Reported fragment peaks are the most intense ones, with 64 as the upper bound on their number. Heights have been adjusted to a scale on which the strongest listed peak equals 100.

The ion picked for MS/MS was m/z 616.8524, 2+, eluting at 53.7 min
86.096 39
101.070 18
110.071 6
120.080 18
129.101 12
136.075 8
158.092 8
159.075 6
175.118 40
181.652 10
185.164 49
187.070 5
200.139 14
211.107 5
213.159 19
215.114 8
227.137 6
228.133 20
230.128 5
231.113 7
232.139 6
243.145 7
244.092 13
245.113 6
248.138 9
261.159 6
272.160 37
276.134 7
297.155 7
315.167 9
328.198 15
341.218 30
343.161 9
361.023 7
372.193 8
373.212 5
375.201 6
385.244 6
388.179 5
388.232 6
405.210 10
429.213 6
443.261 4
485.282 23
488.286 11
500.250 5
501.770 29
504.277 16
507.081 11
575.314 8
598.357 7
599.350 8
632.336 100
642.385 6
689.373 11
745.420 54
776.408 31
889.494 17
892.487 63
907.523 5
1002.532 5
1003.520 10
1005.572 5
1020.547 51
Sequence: IVQFLGAVTER
Estimated confidence: 99%
Could also be: none in contention
Formula: C56H93N15O16; Matched intensity: 68%; Bonds covered: 8 of 10; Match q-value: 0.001; Neutral mass: 1231.690 Da; Cleavage: one end was not made by the enzyme; Residues the ladder does not order: I1-V2, T9-E10
Ion assignments: 86.10 = imm. L/I, 101.07 = imm. Q, 120.08 = imm. F, 158.09 = y(1)-NH3, 175.12 = y(1), 185.16 = a(2), 200.14 = int(VQ-CO), 213.16 = b(2), 228.13 = int(VQ), 248.14 = int(QF-CO), 261.16 = int(FL), 272.16 = int(AVT), 276.13 = int(QF), 341.22 = b(3), 373.21 = y(7)^2+, 375.20 = int(VQF), 388.18 = y(3)-NH3, 405.21 = y(3), 488.29 = b(4), 501.77 = y(9)-H2O^2+, 504.28 = y(4), 575.31 = y(5), 632.34 = y(6), 745.42 = y(7), 892.49 = y(8), 1002.53 = y(9)-H2O, 1003.52 = y(9)-NH3, 1020.55 = y(9)

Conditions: Origin (species): Arabidopsis thaliana. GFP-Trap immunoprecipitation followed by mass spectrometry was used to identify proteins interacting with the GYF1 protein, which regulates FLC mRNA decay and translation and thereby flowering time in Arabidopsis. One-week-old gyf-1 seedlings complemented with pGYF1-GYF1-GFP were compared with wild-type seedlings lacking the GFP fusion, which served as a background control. Sample conditions: material: seedlings; time: 1 week old; genotype: wild type; treatment: GFP-Trap pull-down; extract: GFP-Trap immunoprecipitate, on-bead digest. Cleavage enzyme: trypsin. Instrument: Orbitrap Eclipse (fragmentation by HCD).